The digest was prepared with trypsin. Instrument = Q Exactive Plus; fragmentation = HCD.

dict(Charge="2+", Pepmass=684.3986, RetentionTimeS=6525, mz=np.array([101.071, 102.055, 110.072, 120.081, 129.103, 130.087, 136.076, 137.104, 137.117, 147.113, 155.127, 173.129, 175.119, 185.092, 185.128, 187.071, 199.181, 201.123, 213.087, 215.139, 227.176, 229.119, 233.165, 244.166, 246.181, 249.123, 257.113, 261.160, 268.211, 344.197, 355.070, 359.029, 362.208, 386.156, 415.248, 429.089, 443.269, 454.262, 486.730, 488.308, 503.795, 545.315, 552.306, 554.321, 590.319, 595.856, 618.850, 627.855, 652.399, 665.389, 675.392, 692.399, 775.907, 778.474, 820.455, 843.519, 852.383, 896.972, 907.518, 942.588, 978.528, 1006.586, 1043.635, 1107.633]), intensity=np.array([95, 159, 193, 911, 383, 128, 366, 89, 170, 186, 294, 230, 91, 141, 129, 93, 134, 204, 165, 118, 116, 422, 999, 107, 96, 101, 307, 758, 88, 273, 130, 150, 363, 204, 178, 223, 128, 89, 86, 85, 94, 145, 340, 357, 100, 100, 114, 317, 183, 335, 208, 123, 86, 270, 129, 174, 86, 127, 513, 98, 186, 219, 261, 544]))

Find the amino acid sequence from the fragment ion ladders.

At charge 2+, a precursor m/z of 684.3986 gives a neutral mass of 1366.783 Da.

Start at 19.018 (water plus a proton) and follow the y series from the C-terminus:
y1 155.127: +136.109 = K(+8.01)
y2 268.211: +113.084 = L/I
y3 415.248: +147.037 = M(+15.99)
y4 552.306: +137.058 = H
y5 665.389: +113.083 = L/I
y6 778.474: +113.085 = L/I
y7 907.518: +129.044 = E
y8 1006.586: +99.068 = V
y9 1107.633: +101.047 = T
Last y ion to MH+: 260.16 = perhaps F + L/I (order unknown)

The b series is read from the N-terminus and starts from a proton (1.007):
b2 261.160: +260.153 = perhaps F + L/I (order unknown)
b3 362.208: +101.048 = T
b5 590.319: +228.111 = perhaps D + L/I, or E + V, or M + P (order unknown)

So far the sequence reads <260.153>TVELLHM[Oxidation]LK[Label:13C(6)15N(2)], with masses in place of the unread parts. Leu and Ile weigh the same, so both are written L.

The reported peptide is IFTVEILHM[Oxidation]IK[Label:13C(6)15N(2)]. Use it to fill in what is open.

- IF: calculated 260.152, observed 260.153
The whole peptide comes to 1366.777 Da, against 1366.783 measured.

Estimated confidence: very high
Matched peaks:
immonium E: 102.055
immonium H: 110.072
immonium F: 120.081
y1-H2O: 137.117
y1: 155.127
int TV-CO: 173.129
int IL-CO: 199.181
int TV: 201.123
int IL: 227.176
int VE: 229.119
a2: 233.165
int FT: 249.123
b2: 261.160
y2: 268.211
b3-H2O: 344.197
b3: 362.208
y3: 415.248
b4-H2O: 443.269
y7++: 454.262
y4-CH4SO: 488.308
y8++: 503.795
y9-H2O++: 545.315
y4: 552.306
y9++: 554.321
b5: 590.319
y10-CH4SO++: 595.856
y10-H2O++: 618.850
y10++: 627.855
parent-CH4SO++: 652.399
y5: 665.389
parent-H2O++: 675.392
y6: 778.474
y7-CH4SO: 843.519
y7: 907.518
y8-CH4SO: 942.588
y8: 1006.586
y9-CH4SO: 1043.635
y9: 1107.633